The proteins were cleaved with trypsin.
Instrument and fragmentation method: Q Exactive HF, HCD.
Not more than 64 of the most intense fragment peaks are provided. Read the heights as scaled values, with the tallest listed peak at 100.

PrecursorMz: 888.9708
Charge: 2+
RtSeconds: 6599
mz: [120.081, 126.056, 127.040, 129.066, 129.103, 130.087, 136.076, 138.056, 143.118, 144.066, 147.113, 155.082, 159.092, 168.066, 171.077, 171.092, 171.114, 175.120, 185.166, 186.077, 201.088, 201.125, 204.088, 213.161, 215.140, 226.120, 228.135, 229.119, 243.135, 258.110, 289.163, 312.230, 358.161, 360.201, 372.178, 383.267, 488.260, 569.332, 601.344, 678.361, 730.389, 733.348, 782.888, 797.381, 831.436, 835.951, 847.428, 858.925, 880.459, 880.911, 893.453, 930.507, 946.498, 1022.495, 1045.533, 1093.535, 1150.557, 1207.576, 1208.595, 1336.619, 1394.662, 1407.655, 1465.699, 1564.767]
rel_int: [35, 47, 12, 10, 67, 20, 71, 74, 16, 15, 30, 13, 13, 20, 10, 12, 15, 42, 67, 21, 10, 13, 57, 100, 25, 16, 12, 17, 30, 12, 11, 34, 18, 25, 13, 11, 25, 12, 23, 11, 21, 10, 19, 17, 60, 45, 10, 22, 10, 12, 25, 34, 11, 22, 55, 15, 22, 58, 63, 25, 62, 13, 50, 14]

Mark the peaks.
129.066 [AG internal]; 136.076 [imm(Y)]; 143.118 [VA-CO internal]; 171.114 [VA internal]; 175.120 [y1]; 185.166 [a2]; 201.125 [VT internal]; 213.161 [b2]; 215.140 [EI-CO internal]; 228.135 [VAG internal]; 243.135 [EI internal]; 258.110 [AGE internal]; 312.230 [b3]; 360.201 [y3]; 383.267 [b4]; 488.260 [y4]; 569.332 [b6]; 601.344 [y5]; 730.389 [y6]; 733.348 [y13²⁺]; 782.888 [y14²⁺]; 831.436 [y7]; 847.428 [b8]; 880.459 [precursor-NH3²⁺]; 930.507 [y8]; 946.498 [b9]; 1045.533 [y9]; 1208.595 [y10]; 1394.662 [y12]; 1465.699 [y13]; 1564.767 [y14]

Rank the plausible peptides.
{"VLVAGEYDVTEIQGQR": 0.99}

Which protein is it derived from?
Transmembrane trafficking protein (Q1HQA9), residues 40 to 55.

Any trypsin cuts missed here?
No site was missed.

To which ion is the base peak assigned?
m/z 213.161 is due to b2, that is, the first 2 residues (VL), charge 1+.